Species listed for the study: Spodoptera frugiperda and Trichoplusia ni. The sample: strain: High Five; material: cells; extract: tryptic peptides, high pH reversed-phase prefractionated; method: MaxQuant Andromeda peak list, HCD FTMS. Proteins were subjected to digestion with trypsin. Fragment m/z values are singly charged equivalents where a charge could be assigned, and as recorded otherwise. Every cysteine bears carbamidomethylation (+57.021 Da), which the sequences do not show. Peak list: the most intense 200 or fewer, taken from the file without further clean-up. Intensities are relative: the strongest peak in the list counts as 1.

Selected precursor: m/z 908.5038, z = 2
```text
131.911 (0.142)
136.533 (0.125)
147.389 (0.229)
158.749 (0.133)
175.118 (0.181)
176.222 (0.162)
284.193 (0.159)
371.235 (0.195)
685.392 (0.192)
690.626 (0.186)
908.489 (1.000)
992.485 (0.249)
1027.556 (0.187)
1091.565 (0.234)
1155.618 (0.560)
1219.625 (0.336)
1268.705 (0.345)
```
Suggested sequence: KIELLQVQDSQVM[Oxidation]IR
Probability correct: 90%
Modifications: oxidation on M13 | Calculated monoisotopic mass: 1814.9924 Da | Precursor error: +0.3 ppm | Intensity explained: 45% | Bonds covered: 5 of 14 | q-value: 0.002 | Precursor neutral mass: 1814.993 Da
Fragment matches: y1 +R 175.12, y8 992.49, y9 +V 1091.57, y10 +Q 1219.63, b3 +KIE 371.24, y10-CH4SO 1155.62, y11-CH4SO 1268.71